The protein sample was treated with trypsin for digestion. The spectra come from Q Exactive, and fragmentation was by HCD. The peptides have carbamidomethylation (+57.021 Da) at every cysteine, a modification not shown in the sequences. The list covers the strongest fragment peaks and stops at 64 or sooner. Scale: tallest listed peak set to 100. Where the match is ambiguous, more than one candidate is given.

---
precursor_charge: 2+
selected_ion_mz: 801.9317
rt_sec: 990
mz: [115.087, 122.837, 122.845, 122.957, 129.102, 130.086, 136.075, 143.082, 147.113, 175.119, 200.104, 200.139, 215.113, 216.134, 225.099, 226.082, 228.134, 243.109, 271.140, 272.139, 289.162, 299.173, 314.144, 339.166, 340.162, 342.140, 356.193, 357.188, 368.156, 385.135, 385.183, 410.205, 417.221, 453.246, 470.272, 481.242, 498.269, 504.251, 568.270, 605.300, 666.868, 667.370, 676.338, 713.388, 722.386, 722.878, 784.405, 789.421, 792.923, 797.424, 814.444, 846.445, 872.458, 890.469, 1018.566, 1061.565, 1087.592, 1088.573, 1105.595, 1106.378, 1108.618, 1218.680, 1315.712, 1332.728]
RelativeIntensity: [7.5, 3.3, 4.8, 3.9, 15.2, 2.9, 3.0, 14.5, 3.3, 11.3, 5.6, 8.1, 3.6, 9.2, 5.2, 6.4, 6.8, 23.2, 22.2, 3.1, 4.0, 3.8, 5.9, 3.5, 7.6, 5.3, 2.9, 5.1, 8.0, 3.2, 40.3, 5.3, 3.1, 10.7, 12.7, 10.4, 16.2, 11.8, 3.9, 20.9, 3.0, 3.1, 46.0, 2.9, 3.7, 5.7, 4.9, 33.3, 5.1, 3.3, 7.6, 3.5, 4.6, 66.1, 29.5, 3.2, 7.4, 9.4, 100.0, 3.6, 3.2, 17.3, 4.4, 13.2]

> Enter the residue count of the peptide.
15 amino acid residues.

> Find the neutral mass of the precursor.
Neutral mass: 1601.849 Da; formula: (m/z − 1.00728) × 2.

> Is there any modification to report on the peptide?
Nope.

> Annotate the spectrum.
1105.595 -> y10; 890.469 -> y8; 676.338 -> y6; 385.183 -> b4; 789.421 -> y7; 1018.566 -> y9; 243.109 -> QN internal; 271.140 -> b3; 605.300 -> y5; 1218.680 -> y11; 498.269 -> b5; 143.082 -> b2; 1332.728 -> y12; 470.272 -> a5; 504.251 -> y4; 175.119 -> y1; 481.242 -> b5-NH3; 1088.573 -> y10-NH3; 216.134 -> SK internal; 200.139 -> NI-CO internal; 368.156 -> b4-NH3; 814.444 -> b8; 115.087 -> a2; 1087.592 -> y10-H2O; 228.134 -> NI internal; 314.144 -> AQN internal; 200.104 -> AQ internal; 357.188 -> a4; 792.923 -> parent-H2O++; 872.458 -> y8-H2O; 289.162 -> y2; 568.270 -> b6-NH3; 722.386 -> y13-NH3++; 215.113 -> QN-CO internal; 667.370 -> y12++ isotope; 272.139 -> y2-NH3; 417.221 -> y3; 666.868 -> y12++; 713.388 -> b7; 356.193 -> QNI internal

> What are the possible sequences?
AAQNISKTIATSQNR
Confidence: 99%

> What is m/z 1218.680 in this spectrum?
It is y11 at m/z 1218.680: the last 11 residues (ISKTIATSQNR), charge 1+.

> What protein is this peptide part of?
Prohibitin-2 (PHB2, Q99623), residues 256 to 270.